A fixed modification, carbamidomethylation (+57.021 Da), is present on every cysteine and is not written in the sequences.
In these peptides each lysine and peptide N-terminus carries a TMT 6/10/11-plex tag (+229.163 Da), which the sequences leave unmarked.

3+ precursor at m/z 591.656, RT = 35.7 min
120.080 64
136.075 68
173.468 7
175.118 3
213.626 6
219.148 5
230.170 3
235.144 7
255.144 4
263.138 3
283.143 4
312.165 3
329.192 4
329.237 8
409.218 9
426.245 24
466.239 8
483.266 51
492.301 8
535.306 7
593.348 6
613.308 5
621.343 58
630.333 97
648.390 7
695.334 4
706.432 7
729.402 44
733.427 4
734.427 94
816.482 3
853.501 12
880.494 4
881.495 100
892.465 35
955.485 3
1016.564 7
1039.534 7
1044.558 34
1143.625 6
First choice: VYELFYVFGPGPR, probability 0.99
Share of listed intensity explained: 94%
From protein: AB hydrolase-1 domain-containing protein (CTHT_0007740, G0RYS6)
Taxon: Chaetomium thermophilum
Order taken from the database: G11-P12
Interpreted peaks:
175.118 y1
329.192 y3
426.245 y4
213.626 y4++
483.266 y5
630.333 y6
729.402 y7
892.465 y8
1039.534 y9
329.237 b1
492.301 b2
621.343 b3
734.427 b4
881.495 b5
1044.558 b6
1143.625 b7
255.144 y2-NH3
312.165 y3-NH3
409.218 y4-NH3
466.239 y5-NH3
613.308 y6-NH3
593.348 a3
706.432 a4
853.501 a5
1016.564 a6
235.144 internal YV-CO
263.138 internal YV
120.080 Imm-F
136.075 Imm-Y
230.170 tag ion

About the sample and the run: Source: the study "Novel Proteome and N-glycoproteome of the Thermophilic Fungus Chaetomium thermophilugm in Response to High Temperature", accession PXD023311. Organism of origin: Thermochaetoides thermophila. Conditions of this sample: strain: CGMCC 3.17990; material: mycelium; medium: CCM medium; time: 3 days growth; temperature: 30, 50 and 55 °C mixed in one TMT set; fraction: 17. Digestion protease: trypsin. These are HCD spectra acquired on Q Exactive Plus.